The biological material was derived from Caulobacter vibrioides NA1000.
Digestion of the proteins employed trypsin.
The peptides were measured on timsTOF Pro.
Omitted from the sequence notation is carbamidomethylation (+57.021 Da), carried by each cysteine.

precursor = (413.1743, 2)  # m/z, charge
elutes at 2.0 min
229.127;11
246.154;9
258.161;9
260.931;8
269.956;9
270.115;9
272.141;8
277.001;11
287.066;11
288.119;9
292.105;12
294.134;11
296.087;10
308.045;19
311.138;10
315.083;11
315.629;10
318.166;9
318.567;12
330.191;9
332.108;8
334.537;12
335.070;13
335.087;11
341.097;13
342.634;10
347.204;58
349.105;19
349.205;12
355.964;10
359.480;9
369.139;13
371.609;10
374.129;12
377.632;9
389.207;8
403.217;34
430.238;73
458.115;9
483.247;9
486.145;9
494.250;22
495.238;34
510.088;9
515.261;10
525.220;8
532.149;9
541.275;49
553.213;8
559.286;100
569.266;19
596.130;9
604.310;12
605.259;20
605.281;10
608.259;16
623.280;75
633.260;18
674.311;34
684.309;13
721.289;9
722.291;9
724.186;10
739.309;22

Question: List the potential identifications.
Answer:
#1 SDEM[Oxidation]TAR, 0.99

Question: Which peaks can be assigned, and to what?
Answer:
y2-NH3: 229.127
y2: 246.154
b3: 332.108
y3: 347.204
y4-CH4SO: 430.238
y5-CH4SO: 559.286
y5-H2O: 605.281
y5: 623.280
y6-CH4SO: 674.311
y6-NH3: 721.289

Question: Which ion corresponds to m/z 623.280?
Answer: m/z: 623.280 | Ion: y5 | Description: the last 5 residues (EMTAR), charge 1+

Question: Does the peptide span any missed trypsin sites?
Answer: There are none.

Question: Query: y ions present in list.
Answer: y2, y3 and y5.